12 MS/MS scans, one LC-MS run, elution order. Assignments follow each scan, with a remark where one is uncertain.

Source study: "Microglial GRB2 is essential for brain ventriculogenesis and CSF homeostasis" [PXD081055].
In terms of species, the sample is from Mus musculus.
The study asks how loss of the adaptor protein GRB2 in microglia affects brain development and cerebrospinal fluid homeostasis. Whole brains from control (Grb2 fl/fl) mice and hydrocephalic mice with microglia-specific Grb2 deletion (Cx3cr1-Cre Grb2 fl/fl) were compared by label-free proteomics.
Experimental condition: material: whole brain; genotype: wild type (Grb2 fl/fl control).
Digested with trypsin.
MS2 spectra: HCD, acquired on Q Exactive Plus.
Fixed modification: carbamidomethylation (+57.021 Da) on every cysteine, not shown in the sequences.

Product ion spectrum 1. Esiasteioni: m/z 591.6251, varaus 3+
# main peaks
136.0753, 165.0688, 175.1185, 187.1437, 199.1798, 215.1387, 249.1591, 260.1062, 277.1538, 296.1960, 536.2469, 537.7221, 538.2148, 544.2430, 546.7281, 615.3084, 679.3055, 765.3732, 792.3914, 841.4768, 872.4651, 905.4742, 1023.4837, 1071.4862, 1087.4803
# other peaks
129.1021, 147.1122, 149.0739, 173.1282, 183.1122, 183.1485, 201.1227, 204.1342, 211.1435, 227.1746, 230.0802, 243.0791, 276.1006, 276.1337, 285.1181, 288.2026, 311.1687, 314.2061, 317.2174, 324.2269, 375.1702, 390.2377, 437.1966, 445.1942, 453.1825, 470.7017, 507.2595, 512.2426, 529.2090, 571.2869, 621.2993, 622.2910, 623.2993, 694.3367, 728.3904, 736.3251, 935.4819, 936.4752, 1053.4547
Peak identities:
| m/z | ion |
|---|---|
| 175.1185 | y1 |
| 621.2993 | y5 |
| 736.3251 | y6 |
| 437.1966 | y7++ |
| 1071.4862 | y9 |
| 536.2469 | y9++ |
| 276.1006 | b2 |
| 375.1702 | b3 |
| 311.1687 | b3-CH4SO |
| 571.2869 | b5-H2O |
Ranking:
1) M[Oxidation]QVTLIPTHDSEVMR: high, 85%
Calculated mass: 1771.8597 Da; Cleavages seen: 7 of 14; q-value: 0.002; Neutral mass: 1771.853 Da; Order not shown by the fragments: M1-Q2, T4-I6, P7-T8, S11-M14

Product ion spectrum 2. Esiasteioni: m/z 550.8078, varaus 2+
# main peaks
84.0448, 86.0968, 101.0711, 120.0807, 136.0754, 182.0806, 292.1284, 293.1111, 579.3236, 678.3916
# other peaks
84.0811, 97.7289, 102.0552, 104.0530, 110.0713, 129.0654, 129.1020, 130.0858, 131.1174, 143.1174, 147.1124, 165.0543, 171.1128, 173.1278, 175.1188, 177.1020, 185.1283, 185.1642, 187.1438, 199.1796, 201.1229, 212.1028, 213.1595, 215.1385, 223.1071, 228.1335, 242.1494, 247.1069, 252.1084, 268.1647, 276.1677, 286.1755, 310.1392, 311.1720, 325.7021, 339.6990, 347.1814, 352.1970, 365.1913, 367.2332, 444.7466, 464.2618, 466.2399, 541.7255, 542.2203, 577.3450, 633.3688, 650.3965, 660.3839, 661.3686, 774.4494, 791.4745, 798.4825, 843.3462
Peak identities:
| m/z | ion |
|---|---|
| 182.0806 | y1 |
| 310.1392 | y2 |
| 215.1385 | b2 |
| 352.1970 | b3 |
| 466.2399 | b4 |
| 579.3236 | b5 |
| 678.3916 | b6 |
| 339.6990 | b6++ |
| 791.4745 | b7 |
| 292.1284 | y2-H2O |
| 293.1111 | y2-NH3 |
| 660.3839 | b6-H2O |
| 661.3686 | b6-NH3 |
| 774.4494 | b7-NH3 |
| 187.1438 | a2 |
| 650.3965 | a6 |
| 185.1642 | internal LV-CO |
| 213.1595 | internal LV |
| 228.1335 | internal NL |
| 242.1494 | internal IQ |
| 252.1084 | internal HN |
| 365.1913 | internal LHN |
| 464.2618 | internal HNLV |
| 84.0448 | imm. Q-NH3 |
| 86.0968 | imm. L/I |
| 101.0711 | imm. Q |
| 110.0713 | imm. H |
| 136.0754 | imm. Y |
Ranking:
1) TLHNLVIQY: very high, 99%
Calculated mass: 1099.6026 Da; Cleavages seen: 7 of 8; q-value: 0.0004; Neutral mass: 1099.601 Da; Order not shown by the fragments: T1-L2

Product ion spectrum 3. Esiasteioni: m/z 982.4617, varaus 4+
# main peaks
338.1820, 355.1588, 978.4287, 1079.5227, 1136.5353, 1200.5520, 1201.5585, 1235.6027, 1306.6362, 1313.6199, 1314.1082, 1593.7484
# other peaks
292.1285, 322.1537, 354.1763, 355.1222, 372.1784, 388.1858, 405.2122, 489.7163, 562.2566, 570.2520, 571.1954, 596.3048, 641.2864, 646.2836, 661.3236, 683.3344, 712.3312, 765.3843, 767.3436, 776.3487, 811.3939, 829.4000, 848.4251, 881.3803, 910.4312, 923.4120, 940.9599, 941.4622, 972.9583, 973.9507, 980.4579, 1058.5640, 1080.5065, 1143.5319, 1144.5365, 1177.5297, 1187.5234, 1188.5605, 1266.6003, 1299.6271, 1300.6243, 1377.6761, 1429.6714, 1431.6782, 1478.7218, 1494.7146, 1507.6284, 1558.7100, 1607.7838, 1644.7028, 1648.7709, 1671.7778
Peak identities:
| m/z | ion |
|---|---|
| 338.1820 | y2 |
| 767.3436 | y6 |
| 881.3803 | y7 |
| 978.4287 | y8 |
| 489.7163 | y8++ |
| 1177.5297 | y10 |
| 1507.6284 | y13 |
| 1644.7028 | y14 |
| 1136.5353 | y20++ |
| 1200.5520 | y21++ |
| 1313.6199 | y23++ |
| 1187.5234 | b12 |
| 1300.6243 | b13 |
| 355.1222 | b3-H2O |
| 571.1954 | b5-H2O |
| 1201.5585 | b23-NH3++ |
| 355.1588 | internal PEQ |
| 596.3048 | internal PEQIQ |
| 683.3344 | internal PEQIQS |
Ranking:
1) EENSEISVNAGGIPEQIQSLSVHDSQAQPNANEDYR at M+1: high, 90%
Calculated mass: 3924.7998 Da; Cleavages seen: 11 of 35; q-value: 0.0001; Neutral mass: 3925.818 Da (M+1 peak); Order not shown by the fragments: E1-G12, P14-E15, I17-V22, D24-Q26, A27-Q28, A31-D34, Y35-R36

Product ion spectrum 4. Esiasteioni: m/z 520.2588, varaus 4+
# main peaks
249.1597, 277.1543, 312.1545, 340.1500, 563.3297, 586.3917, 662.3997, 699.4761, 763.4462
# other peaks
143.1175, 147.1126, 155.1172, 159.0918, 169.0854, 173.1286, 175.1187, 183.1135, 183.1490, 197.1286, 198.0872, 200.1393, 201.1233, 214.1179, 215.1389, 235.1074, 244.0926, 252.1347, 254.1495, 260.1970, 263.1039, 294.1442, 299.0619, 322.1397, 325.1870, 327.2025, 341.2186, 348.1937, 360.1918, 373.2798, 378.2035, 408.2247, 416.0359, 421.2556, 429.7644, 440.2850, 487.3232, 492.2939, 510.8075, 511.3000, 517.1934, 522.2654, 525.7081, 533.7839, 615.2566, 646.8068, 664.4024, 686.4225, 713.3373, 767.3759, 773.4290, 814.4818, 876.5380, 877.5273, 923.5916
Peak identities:
| m/z | ion |
|---|---|
| 147.1126 | y1 |
| 260.1970 | y2 |
| 686.4225 | y6 |
| 814.4818 | y7 |
| 713.3373 | y12++ |
| 198.0872 | b2-H2O |
| 408.2247 | b4-H2O |
| 522.2654 | b5-H2O |
Ranking:
1) QSPINIDEDLTQVNVNLK, carrying a potassium ion in place of a proton (+37.956 Da) at an undetermined site: low, 40%
Neutral mass: 2077.006 Da

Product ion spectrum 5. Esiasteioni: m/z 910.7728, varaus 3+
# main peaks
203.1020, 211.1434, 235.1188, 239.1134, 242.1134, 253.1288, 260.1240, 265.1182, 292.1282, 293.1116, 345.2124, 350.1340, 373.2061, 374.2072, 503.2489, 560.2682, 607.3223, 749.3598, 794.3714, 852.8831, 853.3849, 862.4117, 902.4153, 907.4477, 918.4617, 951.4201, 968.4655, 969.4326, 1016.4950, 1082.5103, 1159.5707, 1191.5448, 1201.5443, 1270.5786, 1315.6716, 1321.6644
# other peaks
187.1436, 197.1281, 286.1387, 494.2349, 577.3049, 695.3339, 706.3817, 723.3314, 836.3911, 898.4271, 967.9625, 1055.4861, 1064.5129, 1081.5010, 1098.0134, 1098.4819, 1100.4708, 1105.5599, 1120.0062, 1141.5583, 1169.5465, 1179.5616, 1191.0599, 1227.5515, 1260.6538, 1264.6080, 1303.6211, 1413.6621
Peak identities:
| m/z | ion |
|---|---|
| 969.4326 | y8 |
| 1082.5103 | y9 |
| 1169.5465 | y10 |
| 1081.5010 | y19++ |
| 239.1134 | b2 |
| 951.4201 | y8-H2O |
| 1064.5129 | y9-H2O |
Ranking:
1) THIDTSTELRYSVGSLVDSQSDYR at M+1: low, 50%
Neutral mass: 2729.297 Da (M+1 peak)

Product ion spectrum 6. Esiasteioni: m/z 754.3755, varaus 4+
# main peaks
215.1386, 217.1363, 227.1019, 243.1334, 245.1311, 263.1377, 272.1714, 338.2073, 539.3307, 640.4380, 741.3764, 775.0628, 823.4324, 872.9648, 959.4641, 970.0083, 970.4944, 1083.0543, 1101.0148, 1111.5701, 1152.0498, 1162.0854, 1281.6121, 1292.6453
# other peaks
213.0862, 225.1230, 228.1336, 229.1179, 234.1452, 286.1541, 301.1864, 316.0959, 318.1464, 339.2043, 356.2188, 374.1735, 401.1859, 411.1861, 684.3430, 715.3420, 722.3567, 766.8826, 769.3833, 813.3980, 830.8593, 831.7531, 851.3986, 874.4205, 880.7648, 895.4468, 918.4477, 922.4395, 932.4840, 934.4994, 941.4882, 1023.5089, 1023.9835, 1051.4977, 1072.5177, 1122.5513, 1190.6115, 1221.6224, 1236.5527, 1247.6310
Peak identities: -
Ranking: no reliable match
Neutral mass: 3013.473 Da

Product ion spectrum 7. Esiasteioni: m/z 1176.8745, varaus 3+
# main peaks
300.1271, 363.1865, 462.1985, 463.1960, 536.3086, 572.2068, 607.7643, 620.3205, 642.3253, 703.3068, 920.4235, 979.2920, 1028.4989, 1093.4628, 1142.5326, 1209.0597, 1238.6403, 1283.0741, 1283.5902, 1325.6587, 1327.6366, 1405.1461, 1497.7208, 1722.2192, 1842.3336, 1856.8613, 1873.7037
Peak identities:
| m/z | ion |
|---|---|
| 363.1865 | y3 |
| 620.3205 | y6 |
| 1028.4989 | y10 |
| 1238.6403 | y12 |
| 1325.6587 | y13 |
| 1497.7208 | y15 |
| 1856.8613 | y18 |
| 1209.0597 | y23++ |
| 920.4235 | y18-NH3++ |
| 703.3068 | b7-NH3 |
| 1093.4628 | b10-NH3 |
| 462.1985 | internal PSNY |
| 463.1960 | internal YNGQ |
Ranking:
1) GSYNGQIGWFPSNYVTEEGDSPLGDHVGSLSEK at M+2: moderate, 70%
2) GSYN[Deamidated]GQIGWFPSNYVTEEGDSPLGDHVGSLSEK at M+1: very low, 20%
Deamidation and a 13C precursor both add about 1 Da.
Neutral mass: 3527.602 Da (M+2 peak)

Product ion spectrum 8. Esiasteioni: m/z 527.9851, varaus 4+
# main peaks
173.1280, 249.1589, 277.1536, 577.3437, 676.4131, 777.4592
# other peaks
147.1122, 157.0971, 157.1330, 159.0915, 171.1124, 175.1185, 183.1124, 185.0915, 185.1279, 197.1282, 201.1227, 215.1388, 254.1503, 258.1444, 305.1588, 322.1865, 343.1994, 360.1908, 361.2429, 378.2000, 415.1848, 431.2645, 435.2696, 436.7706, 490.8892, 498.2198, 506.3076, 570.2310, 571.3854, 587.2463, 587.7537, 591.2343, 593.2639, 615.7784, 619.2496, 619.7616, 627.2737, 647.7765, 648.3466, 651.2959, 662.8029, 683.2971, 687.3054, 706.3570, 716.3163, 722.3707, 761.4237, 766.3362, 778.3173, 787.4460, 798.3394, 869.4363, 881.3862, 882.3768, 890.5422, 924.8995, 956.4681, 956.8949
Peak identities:
| m/z | ion |
|---|---|
| 147.1122 | y1 |
| 591.2343 | y10++ |
| 647.7765 | y11++ |
| 683.2971 | y12++ |
| 798.3394 | y14++ |
| 956.8949 | y17++ |
| 197.1282 | b2 |
| 615.7784 | y11-CH4SO++ |
| 651.2959 | y12-CH4SO++ |
| 766.3362 | y14-CH4SO++ |
| 924.8995 | y17-CH4SO++ |
Ranking:
1) VPSTETEALASNLM[Oxidation]GMFEK + a calcium ion in place of two protons (+37.947 Da) (site open): very low, 20%
2) VPSTETEALASNLMGM[Oxidation]FEK with a calcium ion in place of two protons (+37.947 Da); the site is not settled: very low, 15%
These differ only in where the modification sits.
Neutral mass: 2107.911 Da

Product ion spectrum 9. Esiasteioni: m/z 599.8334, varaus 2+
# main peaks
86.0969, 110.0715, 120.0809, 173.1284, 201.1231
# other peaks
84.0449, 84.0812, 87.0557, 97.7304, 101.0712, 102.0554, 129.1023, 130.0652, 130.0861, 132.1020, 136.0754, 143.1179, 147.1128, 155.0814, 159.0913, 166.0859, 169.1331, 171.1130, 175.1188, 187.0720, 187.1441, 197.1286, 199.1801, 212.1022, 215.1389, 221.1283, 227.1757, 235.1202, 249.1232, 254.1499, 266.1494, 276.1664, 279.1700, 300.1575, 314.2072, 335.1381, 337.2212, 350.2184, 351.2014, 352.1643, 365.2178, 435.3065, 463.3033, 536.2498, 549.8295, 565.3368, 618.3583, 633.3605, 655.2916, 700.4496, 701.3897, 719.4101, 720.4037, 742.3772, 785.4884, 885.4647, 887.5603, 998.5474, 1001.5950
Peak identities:
| m/z | ion |
|---|---|
| 166.0859 | y1 |
| 352.1643 | y2 |
| 536.2498 | y4 |
| 885.4647 | y7 |
| 998.5474 | y8 |
| 201.1231 | b2 |
| 314.2072 | b3 |
| 655.2916 | y5-H2O |
| 173.1284 | a2 |
| 199.1801 | internal LI-CO |
| 227.1757 | internal LI |
| 235.1202 | internal HP |
| 350.2184 | internal IVH |
| 463.3033 | internal IIVH |
| 86.0969 | imm. L/I |
| 110.0715 | imm. H |
| 120.0809 | imm. F |
| 159.0913 | imm. W |
Ranking:
1) SLIIVHPSWF: high, 95%
Calculated mass: 1197.6546 Da; Cleavages seen: 5 of 9; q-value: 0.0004; Neutral mass: 1197.652 Da; Order not shown by the fragments: S1-L2, I4-H6, P7-S8

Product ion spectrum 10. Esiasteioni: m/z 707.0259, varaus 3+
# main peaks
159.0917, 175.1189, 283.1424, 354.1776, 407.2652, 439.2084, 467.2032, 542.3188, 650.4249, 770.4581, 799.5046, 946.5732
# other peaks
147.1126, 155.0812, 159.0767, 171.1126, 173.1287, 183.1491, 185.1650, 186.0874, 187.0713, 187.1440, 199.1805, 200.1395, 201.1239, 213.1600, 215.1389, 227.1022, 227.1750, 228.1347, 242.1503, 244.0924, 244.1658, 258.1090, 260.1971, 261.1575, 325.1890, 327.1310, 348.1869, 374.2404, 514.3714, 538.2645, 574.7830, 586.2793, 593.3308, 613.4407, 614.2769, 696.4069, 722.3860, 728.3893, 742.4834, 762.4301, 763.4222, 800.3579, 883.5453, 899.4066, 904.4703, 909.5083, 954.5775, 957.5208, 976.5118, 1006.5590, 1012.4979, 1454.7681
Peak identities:
| m/z | ion |
|---|---|
| 147.1126 | y1 |
| 261.1575 | y2 |
| 348.1869 | y3 |
| 762.4301 | y7 |
| 909.5083 | y8 |
| 1006.5590 | y9 |
| 258.1090 | b3 |
| 159.0917 | imm. W |
Ranking:
1) AGELEQAPEWPFTLSISNK at M+2: moderate, 80%
Neutral mass: 2118.056 Da (M+2 peak)

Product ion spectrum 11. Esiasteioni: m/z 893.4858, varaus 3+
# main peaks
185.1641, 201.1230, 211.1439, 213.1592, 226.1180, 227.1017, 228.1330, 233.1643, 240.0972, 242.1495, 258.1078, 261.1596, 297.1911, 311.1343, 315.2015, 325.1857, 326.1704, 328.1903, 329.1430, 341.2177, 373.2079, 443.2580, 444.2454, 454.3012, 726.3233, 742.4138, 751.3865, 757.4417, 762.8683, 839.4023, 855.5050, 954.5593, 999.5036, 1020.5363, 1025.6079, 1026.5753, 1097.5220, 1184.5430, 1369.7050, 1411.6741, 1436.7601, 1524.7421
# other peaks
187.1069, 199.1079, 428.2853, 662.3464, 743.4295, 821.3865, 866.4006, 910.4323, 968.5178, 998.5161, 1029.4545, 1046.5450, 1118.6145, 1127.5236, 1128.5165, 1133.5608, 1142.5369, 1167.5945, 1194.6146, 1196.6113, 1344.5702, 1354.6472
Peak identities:
| m/z | ion |
|---|---|
| 373.2079 | y3 |
| 187.1069 | y3++ |
| 444.2454 | y4 |
| 742.4138 | y7 |
| 954.5593 | y9 |
| 1025.6079 | y10 |
| 213.1592 | b2 |
| 341.2177 | b3 |
| 454.3012 | b4 |
| 1196.6113 | b11 |
| 185.1641 | a2 |
| 326.1704 | internal PLD |
Ranking:
1) IVQLPLDSENSINTEAVINAIAPEK: high, 90%
Calculated mass: 2677.4174 Da; Cleavages seen: 9 of 24; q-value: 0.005; Neutral mass: 2677.436 Da; Order not shown by the fragments: I1-V2, P5-S11, I12-E15, V17-I18, N19-I21, P23-K25

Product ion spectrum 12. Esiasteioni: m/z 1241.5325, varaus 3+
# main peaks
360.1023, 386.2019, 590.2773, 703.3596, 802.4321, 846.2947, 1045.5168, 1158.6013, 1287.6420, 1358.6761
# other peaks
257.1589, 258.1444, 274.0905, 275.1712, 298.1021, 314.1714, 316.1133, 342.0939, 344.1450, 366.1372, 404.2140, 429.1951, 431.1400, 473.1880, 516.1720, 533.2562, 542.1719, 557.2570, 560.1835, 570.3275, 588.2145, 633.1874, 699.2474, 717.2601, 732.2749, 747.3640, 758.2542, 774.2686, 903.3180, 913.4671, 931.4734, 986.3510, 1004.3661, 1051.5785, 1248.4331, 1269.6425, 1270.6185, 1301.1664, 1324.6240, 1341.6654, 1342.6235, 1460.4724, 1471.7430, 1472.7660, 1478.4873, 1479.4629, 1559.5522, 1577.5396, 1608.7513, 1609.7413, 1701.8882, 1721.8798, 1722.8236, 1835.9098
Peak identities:
| m/z | ion |
|---|---|
| 275.1712 | y2 |
| 404.2140 | y3 |
| 533.2562 | y4 |
| 590.2773 | y5 |
| 703.3596 | y6 |
| 802.4321 | y7 |
| 931.4734 | y8 |
| 1045.5168 | y9 |
| 1158.6013 | y10 |
| 1287.6420 | y11 |
| 1358.6761 | y12 |
| 344.1450 | b3 |
| 473.1880 | b4 |
| 588.2145 | b5 |
| 717.2601 | b6 |
| 846.2947 | b7 |
| 903.3180 | b8 |
| 1004.3661 | b9 |
| 1248.4331 | b11 |
| 1478.4873 | b13 |
| 257.1589 | y2-H2O |
| 258.1444 | y2-NH3 |
| 386.2019 | y3-H2O |
| 913.4671 | y8-H2O |
| 1269.6425 | y11-H2O |
| 1270.6185 | y11-NH3 |
| 1341.6654 | y12-NH3 |
| 699.2474 | b6-H2O |
| 986.3510 | b9-H2O |
| 1460.4724 | b13-H2O |
| 1559.5522 | b14-H2O |
| 298.1021 | internal EEG-H2O |
| 314.1714 | internal LAE |
| 316.1133 | internal EEG |
| 342.0939 | internal DED-H2O |
| 360.1023 | internal DED |
| 429.1951 | internal LGEE |
| 431.1400 | internal DEEG |
Ranking:
1) DLDEDEEGTDEDDVEADEDLLAELNEVLGEEQK at M+2: very high, 99%
Calculated mass: 3719.5705 Da; Cleavages seen: 20 of 32; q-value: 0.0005; Neutral mass: 3721.576 Da (M+2 peak); Order not shown by the fragments: D1-D3, D10-E11, V14-L21, Q32-K33